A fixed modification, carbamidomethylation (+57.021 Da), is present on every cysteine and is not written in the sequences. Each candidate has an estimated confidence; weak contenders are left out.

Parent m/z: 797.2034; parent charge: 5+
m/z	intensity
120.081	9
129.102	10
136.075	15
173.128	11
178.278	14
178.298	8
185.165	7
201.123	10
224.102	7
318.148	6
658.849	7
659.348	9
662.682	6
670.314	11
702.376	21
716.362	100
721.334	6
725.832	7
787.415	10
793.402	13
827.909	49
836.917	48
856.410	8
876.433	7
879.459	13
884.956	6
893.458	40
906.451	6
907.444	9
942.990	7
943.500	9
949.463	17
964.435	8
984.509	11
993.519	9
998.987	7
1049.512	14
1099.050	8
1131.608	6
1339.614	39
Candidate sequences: {"RYCVRPNSGIIDPGSIVTVSVMLQPFDYDPNEKSK": "90%"}
Modifications: only the fixed ones
Formula: C175H277N47O55S2
Backbone bonds with an ion: 11 of 34
From protein: Vesicle-associated membrane protein-associated protein A (Vapa, Q9WV55)
Residues: 58-92
Species: Mus musculus
Neutral mass: 3980.981 Da
Residues whose order the peaks leave open: R1-I11, P13-G14, S20-V21, M22-Q24, P25-D29, P30-K35
Peaks accounted for:
  702.376 y6
  1339.614 y11
  670.314 y11²⁺
  856.410 y14²⁺
  949.463 y16²⁺
  998.987 y17²⁺
  1049.512 y18²⁺
  1099.050 y19²⁺
  658.849 b11²⁺
  716.362 b12²⁺
  793.402 b14²⁺
  836.917 b15²⁺
  893.458 b16²⁺
  942.990 b17²⁺
  993.519 b18²⁺
  662.682 b18³⁺
  129.102 y1-H2O
  725.832 y12-NH3²⁺
  827.909 b15-H2O²⁺
  884.956 b16-NH3²⁺
  984.509 b18-H2O²⁺
  173.128 internal SI-CO
  201.123 internal SI
  318.148 internal SVM
  120.081 Imm-F
  136.075 Imm-Y
  659.348 b11²⁺ M+1
  943.500 b17²⁺ M+1

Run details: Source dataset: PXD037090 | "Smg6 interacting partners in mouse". The biological material was derived from Mus musculus. The sample: material: chromatoid body from testis; genotype: Smg6 germ-cell conditional knockout (Ngn3-Cre); extract: DDX4 immunoprecipitation (chromatoid body isolation). Protein digestion was performed with trypsin. Instrument: LTQ Orbitrap Elite, HCD.